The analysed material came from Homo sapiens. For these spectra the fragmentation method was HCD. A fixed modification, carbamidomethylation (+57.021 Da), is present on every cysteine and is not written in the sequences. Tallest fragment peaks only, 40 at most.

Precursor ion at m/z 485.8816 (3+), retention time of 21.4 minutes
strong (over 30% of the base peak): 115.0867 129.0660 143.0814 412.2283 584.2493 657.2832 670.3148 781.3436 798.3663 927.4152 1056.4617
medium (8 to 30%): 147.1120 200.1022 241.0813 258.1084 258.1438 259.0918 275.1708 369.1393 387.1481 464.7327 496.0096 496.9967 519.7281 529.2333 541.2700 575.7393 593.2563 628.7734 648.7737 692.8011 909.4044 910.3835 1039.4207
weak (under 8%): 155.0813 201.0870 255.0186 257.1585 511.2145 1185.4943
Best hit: AAGAEEEQEEHQK (secure)
Monoisotopic mass: 1454.6274 Da
Backbone bonds with an ion: 12 of 12
From protein: Lymphocyte-specific protein 1 (LSP1, P33241)
Position in protein: 157-169
Organism: Homo sapiens
Precursor neutral mass: 1454.623 Da
Order not fixed by the main ion series: none
Fragment matches:
147.1120 → y1
275.1708 → y2
412.2283 → y3
541.2700 → y4
670.3148 → y5
798.3663 → y6
927.4152 → y7
1056.4617 → y8
1185.4943 → y9
593.2563 → y9^2+
628.7734 → y10^2+
657.2832 → y11^2+
692.8011 → y12^2+
143.0814 → b2
200.1022 → b3
529.2333 → b6
257.1585 → y2-H2O
258.1438 → y2-NH3
781.3436 → y6-NH3
909.4044 → y7-H2O
910.3835 → y7-NH3
1039.4207 → y8-NH3
519.7281 → y8-H2O^2+
584.2493 → y9-H2O^2+
648.7737 → y11-NH3^2+
511.2145 → b6-H2O
115.0867 → a2
129.0660 → int(AG)
201.0870 → int(AE)
241.0813 → int(EE-H2O)
258.1084 → int(EQ)
259.0918 → int(EE)
369.1393 → int(EEQ-H2O)
387.1481 → int(EEQ)